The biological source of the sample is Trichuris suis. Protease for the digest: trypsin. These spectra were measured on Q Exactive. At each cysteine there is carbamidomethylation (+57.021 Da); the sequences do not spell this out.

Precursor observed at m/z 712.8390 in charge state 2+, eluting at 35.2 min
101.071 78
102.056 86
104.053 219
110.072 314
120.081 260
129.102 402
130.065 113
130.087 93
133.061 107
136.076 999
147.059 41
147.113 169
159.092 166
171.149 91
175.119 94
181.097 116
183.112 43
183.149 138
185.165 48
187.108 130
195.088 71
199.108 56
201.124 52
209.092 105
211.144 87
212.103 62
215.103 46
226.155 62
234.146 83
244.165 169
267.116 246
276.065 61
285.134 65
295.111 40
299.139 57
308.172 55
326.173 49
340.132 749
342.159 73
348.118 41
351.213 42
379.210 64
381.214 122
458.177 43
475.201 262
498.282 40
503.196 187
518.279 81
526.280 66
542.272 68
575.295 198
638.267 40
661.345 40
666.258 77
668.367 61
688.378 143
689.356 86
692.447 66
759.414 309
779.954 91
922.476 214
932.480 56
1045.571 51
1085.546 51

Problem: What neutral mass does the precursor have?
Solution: With 1.00728 as the proton mass, (m/z − 1.00728) × 2 = 1423.663 Da.

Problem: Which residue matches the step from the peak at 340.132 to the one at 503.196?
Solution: Here the gap is 163.064, a match for tyrosine (Y) with its residue mass of 163.063.

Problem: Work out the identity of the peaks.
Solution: imm(Q) = 101.071, imm(M) = 104.053, imm(H) = 110.072, imm(F) = 120.081, y1-H2O+ = 129.102, y1-NH3+ = 130.087, imm(Y) = 136.076, y1+ = 147.113, a2+ = 181.097, int. GH = 195.088, b2+ = 209.092, y2+ = 234.146, int. MY-CO = 267.116, int. HF = 285.134, int. MY = 295.111, int. LGH = 308.172, b3+ = 340.132, int. GHF = 342.159, int. ALGH = 379.210, y3+ = 381.214, int. MYY = 458.177, a4+ = 475.201, b4+ = 503.196, y5+ = 575.295, a5+ = 638.267, b5+ = 666.258, y6+ = 688.378, y7+ = 759.414, y8+ = 922.476, y9+ = 1085.546

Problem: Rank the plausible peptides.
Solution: (pyro)-QPMYYALGHFSK
ID confidence: 99%

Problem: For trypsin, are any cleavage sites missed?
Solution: It has none.